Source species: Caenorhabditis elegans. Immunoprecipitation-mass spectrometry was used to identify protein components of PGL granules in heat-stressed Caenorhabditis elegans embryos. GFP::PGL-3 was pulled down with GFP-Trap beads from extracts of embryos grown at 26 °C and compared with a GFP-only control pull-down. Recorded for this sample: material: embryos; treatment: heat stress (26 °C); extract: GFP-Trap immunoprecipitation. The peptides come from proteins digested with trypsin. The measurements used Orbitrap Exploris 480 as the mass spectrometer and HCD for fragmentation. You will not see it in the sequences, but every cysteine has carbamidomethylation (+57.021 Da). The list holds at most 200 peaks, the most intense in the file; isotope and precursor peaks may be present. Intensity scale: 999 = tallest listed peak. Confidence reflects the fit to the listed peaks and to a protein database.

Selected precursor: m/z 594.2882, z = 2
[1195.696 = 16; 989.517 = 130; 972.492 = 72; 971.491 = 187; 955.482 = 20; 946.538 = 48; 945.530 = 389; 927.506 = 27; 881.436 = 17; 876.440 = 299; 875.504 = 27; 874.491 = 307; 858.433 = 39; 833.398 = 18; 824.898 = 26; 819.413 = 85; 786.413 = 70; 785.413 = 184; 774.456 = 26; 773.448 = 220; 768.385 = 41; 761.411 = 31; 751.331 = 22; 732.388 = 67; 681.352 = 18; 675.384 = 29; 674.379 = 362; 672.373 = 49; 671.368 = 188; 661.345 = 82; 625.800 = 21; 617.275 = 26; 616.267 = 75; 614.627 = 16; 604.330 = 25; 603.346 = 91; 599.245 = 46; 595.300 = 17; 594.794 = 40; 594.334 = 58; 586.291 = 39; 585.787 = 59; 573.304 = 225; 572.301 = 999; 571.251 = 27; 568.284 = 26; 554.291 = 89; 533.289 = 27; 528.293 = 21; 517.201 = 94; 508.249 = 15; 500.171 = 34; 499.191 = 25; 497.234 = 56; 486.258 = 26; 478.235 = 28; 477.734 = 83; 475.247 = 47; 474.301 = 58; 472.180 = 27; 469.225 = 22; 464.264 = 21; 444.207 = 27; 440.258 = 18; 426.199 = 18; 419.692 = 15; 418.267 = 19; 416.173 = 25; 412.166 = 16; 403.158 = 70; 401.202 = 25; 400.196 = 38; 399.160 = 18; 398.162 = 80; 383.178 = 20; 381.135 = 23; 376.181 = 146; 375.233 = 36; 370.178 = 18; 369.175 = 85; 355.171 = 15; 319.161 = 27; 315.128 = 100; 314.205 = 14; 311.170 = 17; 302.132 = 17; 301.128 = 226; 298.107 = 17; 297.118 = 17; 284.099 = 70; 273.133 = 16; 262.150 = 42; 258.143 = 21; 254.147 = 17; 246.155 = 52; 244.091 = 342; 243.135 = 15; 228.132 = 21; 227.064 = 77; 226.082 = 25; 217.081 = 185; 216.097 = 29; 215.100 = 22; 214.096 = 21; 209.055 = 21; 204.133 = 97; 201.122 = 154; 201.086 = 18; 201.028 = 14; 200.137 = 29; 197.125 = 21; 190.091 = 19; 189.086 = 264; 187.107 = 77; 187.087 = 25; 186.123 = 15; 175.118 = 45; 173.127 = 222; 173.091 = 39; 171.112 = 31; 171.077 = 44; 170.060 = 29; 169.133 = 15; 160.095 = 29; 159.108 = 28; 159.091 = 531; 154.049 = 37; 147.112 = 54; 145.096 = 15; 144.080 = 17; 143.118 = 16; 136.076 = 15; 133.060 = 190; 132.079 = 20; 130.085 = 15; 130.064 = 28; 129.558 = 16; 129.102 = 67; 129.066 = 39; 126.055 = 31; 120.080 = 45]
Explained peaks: 129.102 = y1-H2O; 130.085 = y1-NH3; 147.112 = y1; 159.091 = immonium W; 160.095 = immonium W iso1; 169.133 = int VP-CO; 186.123 = y2-H2O; 187.107 = y2-NH3; 189.086 = a2; 190.091 = a2 iso1; 197.125 = int VP; 204.133 = y2; 217.081 = b2; 254.147 = int PVG; 273.133 = int WN-CO; 301.128 = int WN; 302.132 = int WN iso1; 311.170 = int NVP; 319.161 = y3; 369.175 = int PVGD; 370.178 = int PVGD iso1; 376.181 = y4; 400.196 = int WNV; 403.158 = b3; 426.199 = int PVGDG; 475.247 = y5; 477.734 = y9-NH3++; 478.235 = y9-NH3++ iso1; 499.191 = b4-H2O; 500.171 = b4-NH3; 517.201 = b4; 554.291 = y6-H2O; 572.301 = y6; 573.304 = y6 iso1; 599.245 = b5-NH3; 616.267 = b5; 617.275 = b5 iso1; 671.368 = y7; 672.373 = y7 iso1; 768.385 = y8-NH3; 785.413 = y8; 786.413 = y8 iso1; 971.491 = y9; 972.492 = y9 iso1
Best candidate: SEWNVPVGDGK 0.99
Modifications: none
Elemental formula: C52H78N14O18
Theoretical neutral mass: 1186.5619 Da
Precursor error: -0.0 ppm
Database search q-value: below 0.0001
Source protein: F-actin-capping protein subunit alpha (cap-1, P34685)
Measured neutral mass: 1186.562 Da